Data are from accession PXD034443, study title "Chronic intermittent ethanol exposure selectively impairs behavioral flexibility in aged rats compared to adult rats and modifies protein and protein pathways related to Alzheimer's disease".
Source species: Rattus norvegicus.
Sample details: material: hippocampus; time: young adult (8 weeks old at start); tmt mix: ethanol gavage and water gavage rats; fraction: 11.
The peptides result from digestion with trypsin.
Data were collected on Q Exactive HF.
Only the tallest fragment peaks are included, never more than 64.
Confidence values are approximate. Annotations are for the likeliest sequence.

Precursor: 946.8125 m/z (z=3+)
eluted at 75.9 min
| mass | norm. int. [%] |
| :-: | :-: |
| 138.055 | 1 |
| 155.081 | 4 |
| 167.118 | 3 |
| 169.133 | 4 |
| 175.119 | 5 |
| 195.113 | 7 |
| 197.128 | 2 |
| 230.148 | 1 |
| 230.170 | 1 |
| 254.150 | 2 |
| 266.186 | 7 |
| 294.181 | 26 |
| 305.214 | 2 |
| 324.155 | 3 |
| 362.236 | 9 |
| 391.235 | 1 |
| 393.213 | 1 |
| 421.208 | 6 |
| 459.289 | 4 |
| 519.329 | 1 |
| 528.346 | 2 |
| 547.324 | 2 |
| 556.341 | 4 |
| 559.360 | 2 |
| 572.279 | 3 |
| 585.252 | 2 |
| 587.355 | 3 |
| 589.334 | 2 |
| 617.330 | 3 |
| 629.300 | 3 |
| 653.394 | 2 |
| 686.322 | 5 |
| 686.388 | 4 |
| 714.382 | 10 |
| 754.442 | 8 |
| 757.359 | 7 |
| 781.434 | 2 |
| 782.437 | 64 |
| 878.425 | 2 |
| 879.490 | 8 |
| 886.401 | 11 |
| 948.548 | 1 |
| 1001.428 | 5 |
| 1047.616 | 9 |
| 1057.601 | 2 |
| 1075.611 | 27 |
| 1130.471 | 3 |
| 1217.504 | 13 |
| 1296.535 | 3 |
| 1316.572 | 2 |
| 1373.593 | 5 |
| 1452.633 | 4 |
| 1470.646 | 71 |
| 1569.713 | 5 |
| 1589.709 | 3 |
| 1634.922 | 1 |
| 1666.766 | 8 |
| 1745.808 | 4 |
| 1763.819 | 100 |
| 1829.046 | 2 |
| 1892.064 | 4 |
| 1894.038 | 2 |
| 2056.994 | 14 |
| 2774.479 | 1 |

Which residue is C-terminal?
Arginine [R].

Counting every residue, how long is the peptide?
A total of 27 residues.

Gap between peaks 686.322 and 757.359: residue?
The difference is 71.037, which corresponds to alanine (A), residue mass 71.037.

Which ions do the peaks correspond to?
155.081 (int PG); 167.118 (int PP-CO); 169.133 (int PV-CO); 175.119 (y(1)); 195.113 (int PP); 197.128 (int PV); 254.150 (int VPG); 294.181 (int PPV); 305.214 (whole tag); 324.155 (int PPE); 362.236 (b(1)); 391.235 (int PPVP); 421.208 (int PPPE); 459.289 (b(2)); 528.346 (a(3)); 547.324 (int PPVPGV); 556.341 (b(3)); 572.279 (y(6)); 585.252 (int PGVSED); 587.355 (int PPVPPV); 617.330 (int PPEPPV); 629.300 (y(7)); 653.394 (b(4)); 686.322 (y(8)); 754.442 (a(5)); 757.359 (y(9)); 782.437 (b(5)); 879.490 (b(6)); 886.401 (y(10)); 1001.428 (y(11)); 1047.616 (a(8)); 1057.601 (b(8)-H2O); 1075.611 (b(8)); 1130.471 (y(12)); 1217.504 (y(13)); 1316.572 (y(14)); 1373.593 (y(15)); 1452.633 (y(16)-H2O); 1470.646 (y(16)); 1569.713 (y(17)); 1666.766 (y(18)); 1745.808 (y(19)-H2O); 1763.819 (y(19)); 2056.994 (y(22))

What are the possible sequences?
{"(+304.21)-GPPPEPPVPPVPGVSEDEAGGPGGADR": 0.99}

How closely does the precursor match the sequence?
The deviation from the calculated m/z of 946.8125 is 0.0 ppm.

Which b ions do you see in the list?
b1, b2, b3, b4, b5, b6 and b8.

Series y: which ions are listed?
y1, y6, y7, y8, y9, y10, y11, y12, y13, y14, y15, y16, y17, y18, y19 and y22.